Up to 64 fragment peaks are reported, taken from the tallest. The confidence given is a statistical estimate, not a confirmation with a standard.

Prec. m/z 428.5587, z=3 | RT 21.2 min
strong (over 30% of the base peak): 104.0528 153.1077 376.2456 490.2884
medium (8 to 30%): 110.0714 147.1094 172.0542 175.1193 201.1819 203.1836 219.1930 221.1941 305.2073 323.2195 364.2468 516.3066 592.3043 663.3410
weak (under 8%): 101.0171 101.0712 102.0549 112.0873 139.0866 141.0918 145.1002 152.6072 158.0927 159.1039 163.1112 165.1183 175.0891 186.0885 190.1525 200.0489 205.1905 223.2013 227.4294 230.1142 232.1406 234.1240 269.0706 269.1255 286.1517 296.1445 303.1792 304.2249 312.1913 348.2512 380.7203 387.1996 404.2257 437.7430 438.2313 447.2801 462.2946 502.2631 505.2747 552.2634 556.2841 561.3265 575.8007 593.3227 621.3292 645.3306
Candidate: (itraq8)-ANMASTTQR
Reliability: 99%
Elemental formula: C44[13C]7H90N17[15N]O18S | Monoisotopic mass: 1282.6606 Da | Precursor error: -5.0 ppm | Share of listed intensity explained: 38% | Bonds covered: 8 of 8
Annotated peaks: y1 = 175.1193, y2 = 303.1792, y3 = 404.2257, y4 = 505.2747, y5 = 592.3043, y6 = 663.3410, b1 = 376.2456, b2 = 490.2884, b3 = 621.3292, y1-NH3 = 158.0927, y2-NH3 = 286.1517, y3-NH3 = 387.1996, y6-H2O = 645.3306, a1 = 348.2512, a2 = 462.2946, imm. Q = 101.0712, imm. M = 104.0528, imm. R-NH3 = 112.0873

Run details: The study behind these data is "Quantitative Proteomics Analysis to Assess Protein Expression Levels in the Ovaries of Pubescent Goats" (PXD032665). Sample from Capra hircus. The digest was prepared with trypsin. Spectra were acquired on Q Exactive HF.